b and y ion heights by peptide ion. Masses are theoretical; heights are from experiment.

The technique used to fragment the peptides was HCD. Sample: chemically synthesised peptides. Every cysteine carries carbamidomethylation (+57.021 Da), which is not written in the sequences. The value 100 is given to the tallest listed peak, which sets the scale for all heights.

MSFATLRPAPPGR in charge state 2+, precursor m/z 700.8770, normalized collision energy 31
175.1190=67 <y1> | 219.0798=15 <b2> | 366.1482=15 <b3> | 375.7221=7 <y7^2+> | 426.2459=37 <y4> |
432.2641=7 <y8^2+> | 437.1853=9 <b4> | 518.3065=6 <y10^2+> | 591.8408=9 <y11^2+> | 594.3358=100 <y6> |
651.3171=6 <b6> | 807.4182=39 <b7> | 975.5081=37 <b9> | 1072.5608=8 <b10> | 1226.6350=28 <b12>

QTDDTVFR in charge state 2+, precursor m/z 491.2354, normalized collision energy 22
175.1190=28 <y1> | 230.1135=15 <b2> | 319.1689=1 <y5^2+> | 322.1874=100 <y2> | 345.1405=1 <b3> |
376.6823=7 <y6^2+> | 421.2558=56 <y3> | 427.2061=5 <y7^2+> | 460.1674=1 <b4> | 522.3035=54 <y4> |
637.3304=29 <y5> | 752.3574=54 <y6> | 853.4050=15 <y7>

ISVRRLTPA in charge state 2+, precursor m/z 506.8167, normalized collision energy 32
187.1077=100 <y2> | 201.1234=8 <b2> | 288.1554=9 <y3> | 306.7007=13 <b5^2+> | 357.2245=3 <y6^2+> |
363.2427=3 <b6^2+> | 406.7587=7 <y7^2+> | 413.7665=27 <b7^2+> | 450.2747=8 <y8^2+> | 456.2929=3 <b4> |
462.2929=7 <b8^2+> | 557.3406=5 <y5> | 612.3940=3 <b5> | 899.5421=2 <y8>

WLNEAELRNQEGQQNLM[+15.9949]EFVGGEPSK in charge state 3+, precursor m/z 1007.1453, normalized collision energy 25
147.1128=14 <y1> | 234.1448=13 <y2> | 300.1707=40 <b2> | 331.1976=100 <y3> | 414.2136=14 <b3> |
460.2402=9 <y4> | 517.2617=18 <y5> | 543.2562=11 <b4> | 574.2831=64 <y6> | 673.3515=35 <y7> |
820.4199=30 <y8> | 905.9270=11 <b15^2+> | 949.4625=52 <y9> | 962.4690=17 <b16^2+> | 1012.5211=23 <b8> |
1082.5081=16 <y19^2+> | 1096.4979=38 <y10> | 1126.5640=14 <b9> | 1139.0500=19 <y20^2+> | 1203.5713=18 <y21^2+> |
1209.5820=21 <y11> | 1223.5764=9 <b20^2+> | 1239.0898=22 <y22^2+> | 1254.6226=42 <b10> | 1303.6112=11 <y23^2+> |
1323.6249=27 <y12> | 1360.6327=62 <y24^2+> | 1383.6652=20 <b11> | 1440.6866=9 <b12> | 1451.6835=9 <y13>

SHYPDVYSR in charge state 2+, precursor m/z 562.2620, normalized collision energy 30
175.1190=3 <y1> | 225.0982=93 <b2> | 262.1510=1 <y2> | 368.6848=2 <y6^2+> | 388.1616=50 <b3> |
425.2143=2 <y3> | 450.2165=2 <y7^2+> | 475.2061=1 <b8^2+> | 518.7460=7 <y8^2+> | 524.2827=19 <y4> |
600.2413=1 <b5> | 639.3097=5 <y5> | 736.3624=100 <y6> | 899.4258=61 <y7>

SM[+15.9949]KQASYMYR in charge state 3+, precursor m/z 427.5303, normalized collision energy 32
175.1190=83 <y1> | 235.0747=9 <b2> | 316.6467=2 <y4^2+> | 325.1523=2 <b6^2+> | 338.1823=70 <y2> |
360.1627=2 <y5^2+> | 363.1697=5 <b3> | 469.2228=100 <y3> | 491.2282=10 <b4> | 562.2654=4 <b5> |
632.2861=62 <y4> | 649.2974=7 <b6> | 719.3181=29 <y5> | 790.3552=13 <y6> | 918.4138=8 <y7>

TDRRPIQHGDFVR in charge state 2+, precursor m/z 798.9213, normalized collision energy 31
175.1190=6 <y1> | 373.1830=3 <b3> | 421.2558=24 <y3> | 529.2841=4 <b4> | 588.7971=4 <b10^2+> |
612.8334=10 <y10^2+> | 690.8840=100 <y11^2+> | 711.8655=12 <b12^2+> | 730.3631=2 <y6> | 1061.5599=2 <b9> |
1068.5585=8 <y9> | 1176.5868=7 <b10> | 1224.6597=3 <y10> | 1422.7236=5 <b12>

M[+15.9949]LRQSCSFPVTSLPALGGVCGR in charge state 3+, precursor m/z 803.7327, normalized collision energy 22
175.1190=3 <y1> | 392.1711=2 <y3> | 443.7318=32 <y9^2+> | 500.2738=2 <y10^2+> | 513.7284=4 <b8^2+> |
548.2609=6 <y5> | 562.2548=9 <b9^2+> | 594.3137=2 <y12^2+> | 605.2824=18 <y6> | 611.7890=13 <b10^2+> |
632.3185=2 <b5> | 662.3129=11 <b11^2+> | 692.3743=8 <y14^2+> | 705.8289=4 <b12^2+> | 718.3665=8 <y7> |
762.3709=9 <b13^2+> | 789.4036=8 <y8> | 846.4158=3 <b15^2+> | 879.3812=4 <b7> | 886.4564=100 <y9> |
999.5404=3 <y10> | 1026.4496=23 <b8> | 1086.5724=5 <y11> | 1187.6201=4 <y12> | 1222.5707=3 <b10> |
1286.6885=3 <y13> | 1383.7413=3 <y14> | 1523.7345=7 <b13>